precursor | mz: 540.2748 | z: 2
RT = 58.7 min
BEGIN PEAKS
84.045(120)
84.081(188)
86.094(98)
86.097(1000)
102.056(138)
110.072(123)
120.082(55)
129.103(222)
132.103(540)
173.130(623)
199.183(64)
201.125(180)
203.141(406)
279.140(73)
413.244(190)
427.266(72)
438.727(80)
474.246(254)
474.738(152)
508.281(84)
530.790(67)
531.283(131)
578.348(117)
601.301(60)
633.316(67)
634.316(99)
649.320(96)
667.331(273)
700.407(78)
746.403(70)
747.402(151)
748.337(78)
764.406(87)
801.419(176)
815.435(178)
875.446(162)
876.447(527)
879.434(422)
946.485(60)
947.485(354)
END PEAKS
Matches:
- SLDSRIEM[Oxidation]L (99%)
Modifications: oxidation on M8 | Theoretical neutral mass: 1078.5329 Da | Backbone bonds with an ion: 4 of 8 | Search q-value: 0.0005
Peak annotations: imm L/I at 86.097; a2 at 173.130; y1 at 132.103; y7 at 879.434; b2 at 201.125; y7-CH4SO at 815.435; b7 at 801.419; imm E at 102.056; imm E-H2O at 84.045; y6 at 764.406; parent-CH4SO²⁺ at 508.281; y6-CH4SO at 700.407; y2 at 279.140

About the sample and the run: The sample under study is from Homo sapiens. Experimental condition: run type: fraction series; strain: SK-N-MC expressing HLA-A*02:01; material: cells; health: Ewing sarcoma; treatment: interferon gamma; dose: 100 IU/mL; time: 24 h; extract: HLA class I peptides (bb7.2 immunoprecipitation); fraction: 3. No enzymatic digestion preceded the measurement of these peptides. Mass spectrometer Orbitrap Fusion, fragmentation HCD.